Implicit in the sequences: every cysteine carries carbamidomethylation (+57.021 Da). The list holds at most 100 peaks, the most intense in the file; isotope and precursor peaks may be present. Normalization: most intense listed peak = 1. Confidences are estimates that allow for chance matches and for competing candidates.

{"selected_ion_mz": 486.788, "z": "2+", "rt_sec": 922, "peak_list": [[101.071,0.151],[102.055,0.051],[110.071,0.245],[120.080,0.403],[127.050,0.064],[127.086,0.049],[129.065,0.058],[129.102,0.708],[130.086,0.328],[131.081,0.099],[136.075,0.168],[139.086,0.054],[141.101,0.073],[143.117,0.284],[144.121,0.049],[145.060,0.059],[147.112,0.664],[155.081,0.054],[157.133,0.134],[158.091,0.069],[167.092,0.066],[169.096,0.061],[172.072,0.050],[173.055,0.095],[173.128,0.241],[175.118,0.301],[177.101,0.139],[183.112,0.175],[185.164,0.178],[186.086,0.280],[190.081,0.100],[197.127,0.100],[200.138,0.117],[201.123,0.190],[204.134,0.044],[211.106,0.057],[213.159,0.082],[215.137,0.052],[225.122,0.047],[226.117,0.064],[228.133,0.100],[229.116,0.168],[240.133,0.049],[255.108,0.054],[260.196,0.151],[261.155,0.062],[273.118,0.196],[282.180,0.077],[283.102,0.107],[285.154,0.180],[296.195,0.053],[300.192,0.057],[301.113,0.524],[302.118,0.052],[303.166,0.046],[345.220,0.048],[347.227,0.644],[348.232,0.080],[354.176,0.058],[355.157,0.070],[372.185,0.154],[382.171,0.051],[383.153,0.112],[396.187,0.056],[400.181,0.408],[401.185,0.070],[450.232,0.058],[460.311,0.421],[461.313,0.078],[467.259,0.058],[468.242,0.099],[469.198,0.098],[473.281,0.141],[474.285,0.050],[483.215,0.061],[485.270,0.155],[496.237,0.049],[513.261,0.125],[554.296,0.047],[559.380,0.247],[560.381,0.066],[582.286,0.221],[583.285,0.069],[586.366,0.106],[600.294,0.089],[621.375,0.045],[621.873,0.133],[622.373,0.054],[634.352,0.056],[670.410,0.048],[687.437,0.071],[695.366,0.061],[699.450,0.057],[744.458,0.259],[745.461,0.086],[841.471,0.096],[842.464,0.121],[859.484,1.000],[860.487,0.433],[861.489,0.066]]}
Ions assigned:
- 147.11: y1 +K
- 260.20: y2 +I
- 347.23: y3 +S
- 460.31: y4 +I
- 559.38: y5 +V
- 687.44: y6 +Q
- 744.46: y7 +G
- 859.48: y8 +N(deam)
- 229.12: b2 +LN(deam)
- 513.26: b5 +GQV
- 129.10: y1-H2O
- 130.09: y1-NH3
- 670.41: y6-NH3
- 841.47: y8-H2O
- 842.46: y8-NH3
- 211.11: b2-H2O
- 396.19: b4-H2O
- 496.24: b5-NH3
- 695.37: b7-H2O
- 201.12: a2
- 485.27: a5
- 282.18: VIS-H2O internal
- 285.15: GQV internal
- 300.19: VIS internal
- 301.11: N(deam)GQ internal
- 400.18: N(deam)GQV internal
- 101.07: Imm-Q
- 302.12: N(deam)GQ internal 13C
- 348.23: y3 13C
- 401.19: N(deam)GQV internal 13C
- 461.31: y4 13C
- 560.38: y5 13C
- 745.46: y7 13C
- 860.49: y8 13C
- 861.49: y8 13C2
What it could be: {"LN(deam)GQVISIK": 0.99}
Calculated monoisotopic mass: 971.5651 Da
Explained intensity: 54%
Neutral mass: 971.561 Da

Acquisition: The proteins had been digested by trypsin. For these measurements the instrument was Q Exactive HF and fragmentation was done by HCD.